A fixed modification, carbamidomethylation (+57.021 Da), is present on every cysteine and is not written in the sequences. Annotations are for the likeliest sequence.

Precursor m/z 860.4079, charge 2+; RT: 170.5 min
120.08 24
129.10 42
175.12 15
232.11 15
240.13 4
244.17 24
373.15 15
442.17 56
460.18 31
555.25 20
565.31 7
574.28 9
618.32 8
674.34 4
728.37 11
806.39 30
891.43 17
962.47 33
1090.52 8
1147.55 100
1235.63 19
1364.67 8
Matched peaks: 120.08 -> imm F | 175.12 -> y1 | 373.15 -> b3 | 442.17 -> b4-H2O | 460.18 -> b4 | 555.25 -> b5-H2O | 565.31 -> y4 | 574.28 -> y9++ | 674.34 -> y11++ | 728.37 -> y5 | 891.43 -> y6 | 962.47 -> y7 | 1090.52 -> y8 | 1147.55 -> y9
Match: (-17.03)-QNFSIGQAYYFKDR (confidence 99%)
Elemental formula: C80H110N20O23 | Intensity explained: 70% | Bonds covered: 9 of 13 | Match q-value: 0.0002 | Protein match: LPS-assembly protein LptD (lptD, A5VXJ8) | Organism: Pseudomonas putida | Precursor neutral mass: 1718.801 Da | Order not shown by the fragments: Q1-F3, F11-D13

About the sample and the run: The sample comes from Pseudomonas putida KT2440. Sample details: strain: PaW85 (KT2440 isogenic); material: whole cells; genotype: truA deletion; medium: M9 glucose + casamino acids; time: mid-log phase. The protease here was trypsin. Data were collected on LTQ Orbitrap XL.